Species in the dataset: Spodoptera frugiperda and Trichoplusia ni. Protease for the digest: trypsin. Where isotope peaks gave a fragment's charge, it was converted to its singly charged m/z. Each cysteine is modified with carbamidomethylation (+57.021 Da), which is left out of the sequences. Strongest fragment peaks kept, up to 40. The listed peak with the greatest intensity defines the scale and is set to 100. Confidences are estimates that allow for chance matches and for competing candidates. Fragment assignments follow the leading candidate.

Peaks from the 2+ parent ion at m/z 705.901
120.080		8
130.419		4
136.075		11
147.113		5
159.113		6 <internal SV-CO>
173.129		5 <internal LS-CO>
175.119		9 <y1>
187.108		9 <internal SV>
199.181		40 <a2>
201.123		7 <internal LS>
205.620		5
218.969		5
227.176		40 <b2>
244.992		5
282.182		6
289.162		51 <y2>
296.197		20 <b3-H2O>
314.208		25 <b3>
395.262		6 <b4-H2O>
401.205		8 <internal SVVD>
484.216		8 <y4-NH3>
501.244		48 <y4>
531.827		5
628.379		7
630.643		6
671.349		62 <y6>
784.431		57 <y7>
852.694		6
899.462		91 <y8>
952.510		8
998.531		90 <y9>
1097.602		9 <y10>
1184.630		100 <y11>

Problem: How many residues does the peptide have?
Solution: A total of 13 residues.

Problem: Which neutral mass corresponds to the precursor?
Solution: Applying (m/z − 1.00728) × 2 yields 1409.787 Da.

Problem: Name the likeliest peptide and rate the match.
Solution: LLSVVDLGLPDNR
Confidence in the match: firm
Other possibilities: n/a

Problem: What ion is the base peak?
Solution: m/z 1184.630 is y11: the last 11 residues (SVVDLGLPDNR), charge 1+.